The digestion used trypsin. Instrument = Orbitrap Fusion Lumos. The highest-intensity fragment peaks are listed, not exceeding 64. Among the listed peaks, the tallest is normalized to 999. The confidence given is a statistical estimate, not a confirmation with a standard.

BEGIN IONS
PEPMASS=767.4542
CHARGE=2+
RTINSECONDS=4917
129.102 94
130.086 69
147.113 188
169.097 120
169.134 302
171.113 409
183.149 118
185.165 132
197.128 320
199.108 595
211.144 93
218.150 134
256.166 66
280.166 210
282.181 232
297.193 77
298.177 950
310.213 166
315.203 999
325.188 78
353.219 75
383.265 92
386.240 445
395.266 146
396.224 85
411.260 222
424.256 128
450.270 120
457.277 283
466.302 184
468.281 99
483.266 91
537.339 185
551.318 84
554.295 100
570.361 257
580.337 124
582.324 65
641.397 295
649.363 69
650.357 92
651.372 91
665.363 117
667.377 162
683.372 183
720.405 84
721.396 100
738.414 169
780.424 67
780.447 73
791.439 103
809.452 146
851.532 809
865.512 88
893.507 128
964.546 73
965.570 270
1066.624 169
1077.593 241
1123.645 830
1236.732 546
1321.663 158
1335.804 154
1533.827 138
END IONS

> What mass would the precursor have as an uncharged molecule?
The m/z less the proton mass (1.00728), all multiplied by 2, is 1532.894 Da.

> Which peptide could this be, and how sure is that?
TPVLGTNPIALAAPAK - very strong

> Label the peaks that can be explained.
315.20	y3
298.18	b3
1123.65	y12
851.53	y9
199.11	b2
1236.73	y13
386.24	y4
171.11	a2
197.13	internal PV
169.13	internal PV-28
641.40	y7
457.28	y5
965.57	y10
570.36	y6
282.18	internal PIA
411.26	b4
280.17	b3-18
147.11	y1
537.34	internal PIALAA
466.30	internal PIALA
683.37	b7
1066.62	y11
310.21	internal PVL
1335.80	y14
395.27	internal PIAL
218.15	y2
893.51	b9
450.27	b5-18
169.10	internal AP
183.15	internal PI-28
665.36	b7-18
468.28	b5
129.10	y1-18
211.14	internal PI
383.27	a4
865.51	a9
396.22	internal NPIA
551.32	b6-18
325.19	internal NPI
297.19	y3-18
353.22	internal LAAP
964.55	b10
130.09	y1-17
780.42	b8
256.17	internal ALA
582.32	internal PVLGTN

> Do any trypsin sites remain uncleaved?
None were missed.

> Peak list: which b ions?
b2, b3, b4, b5, b7, b8, b9 and b10.